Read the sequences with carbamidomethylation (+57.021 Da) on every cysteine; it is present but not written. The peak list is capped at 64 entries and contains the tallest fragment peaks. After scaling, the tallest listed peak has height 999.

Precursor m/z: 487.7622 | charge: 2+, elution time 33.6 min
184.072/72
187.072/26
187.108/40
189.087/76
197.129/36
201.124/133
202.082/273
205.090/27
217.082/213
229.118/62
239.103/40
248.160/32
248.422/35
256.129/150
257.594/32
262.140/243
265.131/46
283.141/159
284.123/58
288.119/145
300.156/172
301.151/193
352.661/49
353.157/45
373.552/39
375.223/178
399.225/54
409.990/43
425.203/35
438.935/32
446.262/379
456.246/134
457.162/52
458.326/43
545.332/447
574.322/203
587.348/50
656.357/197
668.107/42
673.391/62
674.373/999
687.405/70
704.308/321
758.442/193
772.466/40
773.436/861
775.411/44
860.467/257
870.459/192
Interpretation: NSVEVALN(+0.98)K, secure
Molecular formula: C41H71N11O16; Calculated monoisotopic mass: 973.5080 Da; Protein's organism: Homo sapiens; Neutral mass: 973.510 Da; Order not fixed by the main ion series: N8-K9
Peaks accounted for: 184.072 is b2-H2O | 187.108 is int(SV) | 201.124 is int(VE-CO) | 202.082 is b2 | 229.118 is int(VE) | 262.140 is y2 | 283.141 is b3-H2O | 284.123 is b3-NH3 | 300.156 is int(EVA) | 301.151 is b3 | 375.223 is y3 | 399.225 is int(VEVA) | 446.262 is y4 | 545.332 is y5 | 656.357 is y6-H2O | 674.373 is y6 | 773.436 is y7 | 860.467 is y8

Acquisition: Sampled organism(s): Homo sapiens. Conditions of this sample: run type: fraction series; material: cell lysate tryptic digest; method: 2D SCX-RP UHPLC-MS/MS, short gradients; fraction: SCX 5 mM salt step. Digest: trypsin. Spectra were acquired by HCD fragmentation.